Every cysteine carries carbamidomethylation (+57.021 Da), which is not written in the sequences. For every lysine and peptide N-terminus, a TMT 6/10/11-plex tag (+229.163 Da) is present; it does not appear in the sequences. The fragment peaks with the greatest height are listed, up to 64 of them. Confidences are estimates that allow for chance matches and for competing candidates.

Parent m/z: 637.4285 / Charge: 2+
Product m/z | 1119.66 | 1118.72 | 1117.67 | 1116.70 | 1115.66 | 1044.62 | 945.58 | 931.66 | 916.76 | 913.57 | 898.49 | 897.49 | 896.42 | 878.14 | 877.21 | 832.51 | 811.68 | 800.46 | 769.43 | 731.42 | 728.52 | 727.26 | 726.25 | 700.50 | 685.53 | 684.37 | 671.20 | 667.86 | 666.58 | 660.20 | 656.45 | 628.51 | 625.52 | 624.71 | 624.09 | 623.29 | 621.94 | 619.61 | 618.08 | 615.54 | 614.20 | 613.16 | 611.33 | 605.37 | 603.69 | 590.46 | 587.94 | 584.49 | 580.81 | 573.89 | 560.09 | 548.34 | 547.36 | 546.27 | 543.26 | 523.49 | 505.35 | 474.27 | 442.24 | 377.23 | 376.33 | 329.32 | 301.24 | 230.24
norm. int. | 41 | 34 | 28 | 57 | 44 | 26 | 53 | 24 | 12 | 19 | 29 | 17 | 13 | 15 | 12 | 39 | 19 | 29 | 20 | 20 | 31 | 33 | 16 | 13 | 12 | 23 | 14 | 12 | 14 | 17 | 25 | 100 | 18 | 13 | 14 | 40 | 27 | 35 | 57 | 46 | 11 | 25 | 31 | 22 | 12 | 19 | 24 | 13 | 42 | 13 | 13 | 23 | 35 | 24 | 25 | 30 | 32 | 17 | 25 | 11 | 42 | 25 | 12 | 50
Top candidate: VLTLIEK
Conf.: 95%
Not ruled out: -
PTMs: only the fixed ones; Formula: C54[13C]8H110N10[15N]2O15; Mass error: +0.1 ppm; Cleavages seen: 6 of 6
Ion assignments: a1 at 301.24, b1 at 329.32, y1 at 376.33, y1 isotope at 377.23, b2 at 442.24, y2 at 505.35, b3 at 543.26, y3 at 618.08, p-H2O++ at 628.51, b4 at 656.45, y4 at 731.42, b5 at 769.43, y5 at 832.51, b6 at 898.49, y6 at 945.58

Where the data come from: The analysed material came from Homo sapiens. BALF supernatant filtered, concentrated, albumin/IgG depleted, acetone precipitated, FASP trypsin digestion, TMT 10-plex labelling, pooled, C18 StageTip high-pH fractionation (10 fractions); nanoLC C18, Orbitrap Fusion Lumos, positive DDA SPS-MS3. Recorded for this sample: material: bronchoalveolar lavage fluid supernatant; mixed groups: active TB pretreatment and end of treatment in one TMT set; extract: albumin and IgG depleted, C18 StageTip fractionated peptides; fraction: fraction 8. Cleavage enzyme: trypsin. Acquired on Orbitrap Fusion Lumos with CID. Fragment tolerance: 0.5 m/z.